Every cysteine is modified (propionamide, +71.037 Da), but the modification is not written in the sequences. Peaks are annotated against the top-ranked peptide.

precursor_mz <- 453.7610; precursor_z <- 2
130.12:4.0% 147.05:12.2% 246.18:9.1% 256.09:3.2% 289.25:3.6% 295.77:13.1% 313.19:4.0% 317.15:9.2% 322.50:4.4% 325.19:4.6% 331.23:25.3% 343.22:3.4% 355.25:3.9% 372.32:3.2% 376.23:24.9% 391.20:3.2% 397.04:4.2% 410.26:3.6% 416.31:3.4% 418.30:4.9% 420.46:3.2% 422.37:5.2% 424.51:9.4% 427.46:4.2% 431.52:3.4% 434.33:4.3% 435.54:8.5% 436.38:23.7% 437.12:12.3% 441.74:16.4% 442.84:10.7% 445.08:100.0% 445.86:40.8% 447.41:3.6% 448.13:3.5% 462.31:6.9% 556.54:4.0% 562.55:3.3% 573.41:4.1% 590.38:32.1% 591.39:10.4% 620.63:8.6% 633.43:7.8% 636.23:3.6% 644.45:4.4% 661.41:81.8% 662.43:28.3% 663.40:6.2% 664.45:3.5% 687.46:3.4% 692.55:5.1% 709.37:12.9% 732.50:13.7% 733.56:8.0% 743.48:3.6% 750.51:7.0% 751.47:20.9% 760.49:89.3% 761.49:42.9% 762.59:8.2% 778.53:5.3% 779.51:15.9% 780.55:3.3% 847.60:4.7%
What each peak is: 147.05 = y1+ +K; 246.18 = y2+ +V; 317.15 = y3+ +A; 750.51 = y7+; 391.20 = b3+ +RSF; 462.31 = b4+ +A; 590.38 = b5+ +Q; 295.77 = b5++; 661.41 = b6+ +A; 331.23 = b6++; 760.49 = b7+ +V; 130.12 = y1-NH3+; 573.41 = b5-NH3+; 644.45 = b6-NH3+; 743.48 = b7-NH3+; 732.50 = y7-H2O+ or a7+; 591.39 = b5+ iso1; 662.43 = b6+ iso1; 761.49 = b7+ iso1
First choice: RSFAQAVK, confident
PTMs: none | Elemental formula: C40H67N13O11 | Precursor mass error: -0.9 ppm | Cleavages seen: 6 of 7 | Observed mass: 905.507 Da | Order not fixed by the main ion series: S2-F3

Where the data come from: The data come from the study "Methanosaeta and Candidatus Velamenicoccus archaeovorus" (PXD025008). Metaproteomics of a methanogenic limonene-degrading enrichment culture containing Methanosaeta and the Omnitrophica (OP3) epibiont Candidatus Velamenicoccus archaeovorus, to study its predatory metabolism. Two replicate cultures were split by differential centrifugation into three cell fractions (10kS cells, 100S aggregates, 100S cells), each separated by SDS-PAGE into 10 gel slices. The sample: run type: fraction series; organism: Methanosaeta and Candidatus Velamenicoccus archaeovorus (enrichment culture); material: cells; medium: methanogenic medium with limonene as carbon source; extract: 10 000 S pellet (10kS cells); fraction: gel slice 02. The proteins underwent trypsin digestion. Instrument: LTQ Orbitrap Velos; fragmentation: CID. Fragment m/z values are accurate only to about 0.5.